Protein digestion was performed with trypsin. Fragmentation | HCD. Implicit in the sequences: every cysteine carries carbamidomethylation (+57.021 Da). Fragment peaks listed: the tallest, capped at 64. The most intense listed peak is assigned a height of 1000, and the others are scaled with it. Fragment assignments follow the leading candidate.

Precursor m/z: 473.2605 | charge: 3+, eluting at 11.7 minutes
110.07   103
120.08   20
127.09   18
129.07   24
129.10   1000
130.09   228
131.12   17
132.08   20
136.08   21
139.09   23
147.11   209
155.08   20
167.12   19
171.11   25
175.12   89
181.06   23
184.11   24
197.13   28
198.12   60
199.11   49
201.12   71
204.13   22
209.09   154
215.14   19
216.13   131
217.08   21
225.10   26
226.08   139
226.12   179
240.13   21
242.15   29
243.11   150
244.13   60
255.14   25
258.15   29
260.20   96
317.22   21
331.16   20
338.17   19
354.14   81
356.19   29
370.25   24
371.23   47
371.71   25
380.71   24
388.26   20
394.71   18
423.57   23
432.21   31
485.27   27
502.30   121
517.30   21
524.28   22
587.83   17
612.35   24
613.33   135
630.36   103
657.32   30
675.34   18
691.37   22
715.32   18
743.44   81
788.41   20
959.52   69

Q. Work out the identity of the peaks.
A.
  147.11 y1 +K
  260.20 y2 +L
  388.26 y3 +Q
  502.30 y4 +N
  630.36 y5 +Q
  743.44 y6 +L
  959.52 y8 +TD
  587.83 y10++ +SK
  244.13 b2 +DK
  331.16 b3 +S
  675.34 b6 +KTD
  338.17 b6++
  788.41 b7 +L
  394.71 b7++
  129.10 y1-H2O
  130.09 y1-NH3
  370.25 y3-H2O
  371.23 y3-NH3
  485.27 y4-NH3
  613.33 y5-NH3
  226.12 b2-H2O
  657.32 b6-H2O
  216.13 a2
  356.19 internal-LQN
  432.21 internal-SKTD

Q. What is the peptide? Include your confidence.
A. DKSKTDLQNQLK
Certainty: 99%

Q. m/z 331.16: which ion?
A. Peak m/z 331.16 -> b3: the first 3 residues (DKS), charge 1+.

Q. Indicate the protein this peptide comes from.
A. Large ribosomal subunit protein uL29w (RPL35D, Q9LZ41), residues 11 to 22 (not unique: other genes encoding it, 1).

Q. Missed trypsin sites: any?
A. 2: after K2 and K4.